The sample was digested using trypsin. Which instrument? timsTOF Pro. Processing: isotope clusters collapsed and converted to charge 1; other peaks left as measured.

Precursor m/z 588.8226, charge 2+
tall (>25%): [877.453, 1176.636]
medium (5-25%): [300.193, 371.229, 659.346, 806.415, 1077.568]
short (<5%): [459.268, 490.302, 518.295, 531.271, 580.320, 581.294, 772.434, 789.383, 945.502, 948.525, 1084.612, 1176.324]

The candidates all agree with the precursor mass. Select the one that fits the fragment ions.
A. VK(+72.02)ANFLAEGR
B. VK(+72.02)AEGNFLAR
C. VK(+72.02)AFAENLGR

C = VK(+72.02)AFAENLGR. Matched b and y fragment ions: 6 for A, 5 for B and 9 for C.

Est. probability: 0.90
Matched peaks:
300.193: b2
371.229: b3
459.268: y4
490.302: a4
518.295: b4
659.346: y6
789.383: y7-NH3
806.415: y7
877.453: y8
945.502: b8
1077.568: y9
1176.636: p